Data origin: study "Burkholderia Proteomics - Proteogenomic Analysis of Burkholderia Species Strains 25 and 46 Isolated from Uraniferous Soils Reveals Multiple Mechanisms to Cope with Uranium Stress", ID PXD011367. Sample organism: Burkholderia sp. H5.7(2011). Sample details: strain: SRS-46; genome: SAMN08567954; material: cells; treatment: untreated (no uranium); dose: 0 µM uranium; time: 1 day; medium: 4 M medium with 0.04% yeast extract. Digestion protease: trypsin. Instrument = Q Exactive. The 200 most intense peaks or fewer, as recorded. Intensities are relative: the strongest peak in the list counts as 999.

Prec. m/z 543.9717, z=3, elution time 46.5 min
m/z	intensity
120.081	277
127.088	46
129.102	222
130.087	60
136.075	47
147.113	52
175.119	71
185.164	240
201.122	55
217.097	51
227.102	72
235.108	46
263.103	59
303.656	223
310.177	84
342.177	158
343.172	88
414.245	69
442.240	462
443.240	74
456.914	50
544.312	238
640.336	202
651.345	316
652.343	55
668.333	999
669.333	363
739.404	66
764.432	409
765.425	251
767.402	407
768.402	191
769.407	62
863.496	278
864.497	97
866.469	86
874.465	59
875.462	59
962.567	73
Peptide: RGEVPEVVLNNLYK
Chance of being right: 0.99
Also possible: none close
Modified residues: none
Calculated monoisotopic mass: 1628.8886 Da
Mass error: +2.9 ppm
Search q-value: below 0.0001
Ions assigned: 129.102 (y1-H2O+), 130.087 (y1-NH3+), 136.075 (imm Y), 147.113 (y1+), 227.102 (PE internal), 310.177 (y2+), 342.177 (LNN internal), 343.172 (b3+), 414.245 (a4+), 442.240 (b4+), 443.240 (b4+ isotope), 640.336 (a6+), 651.345 (y5+), 652.343 (y5+ isotope), 668.333 (b6+), 669.333 (b6+ isotope), 739.404 (a7+), 764.432 (y6+), 767.402 (b7+), 768.402 (b7+ isotope), 769.407 (b7+ 2nd isotope), 863.496 (y7+), 864.497 (y7+ isotope), 866.469 (b8+), 962.567 (y8+)